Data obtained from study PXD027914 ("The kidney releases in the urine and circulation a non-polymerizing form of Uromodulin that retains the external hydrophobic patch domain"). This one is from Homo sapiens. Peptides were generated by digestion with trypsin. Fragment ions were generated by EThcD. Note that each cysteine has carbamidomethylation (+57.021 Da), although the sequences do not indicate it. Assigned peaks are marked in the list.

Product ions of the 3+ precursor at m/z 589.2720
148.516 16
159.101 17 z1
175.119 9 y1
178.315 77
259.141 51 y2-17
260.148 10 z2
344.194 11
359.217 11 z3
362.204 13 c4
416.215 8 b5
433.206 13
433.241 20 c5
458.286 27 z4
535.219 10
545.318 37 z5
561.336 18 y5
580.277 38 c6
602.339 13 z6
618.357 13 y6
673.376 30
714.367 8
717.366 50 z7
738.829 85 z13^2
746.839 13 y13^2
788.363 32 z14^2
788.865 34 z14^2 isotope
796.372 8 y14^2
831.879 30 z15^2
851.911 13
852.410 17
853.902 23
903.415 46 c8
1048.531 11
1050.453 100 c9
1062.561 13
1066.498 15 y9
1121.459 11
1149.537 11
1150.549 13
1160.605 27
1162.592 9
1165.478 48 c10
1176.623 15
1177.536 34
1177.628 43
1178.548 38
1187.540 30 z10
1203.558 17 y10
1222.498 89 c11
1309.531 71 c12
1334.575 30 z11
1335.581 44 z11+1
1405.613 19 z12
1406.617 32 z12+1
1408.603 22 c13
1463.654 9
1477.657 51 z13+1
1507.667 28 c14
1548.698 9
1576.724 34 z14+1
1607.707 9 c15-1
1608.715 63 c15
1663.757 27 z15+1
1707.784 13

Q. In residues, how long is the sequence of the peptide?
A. Peptide length = 16 residues.

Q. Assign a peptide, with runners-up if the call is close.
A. SSVAAM[Oxidation]HWM[Oxidation]DGSVVTR
Estimated confidence: confident, 99%

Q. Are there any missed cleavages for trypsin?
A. No, none.

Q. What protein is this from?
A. Vitamin K-dependent protein Z (PROZ, P22891), residues 344 to 359.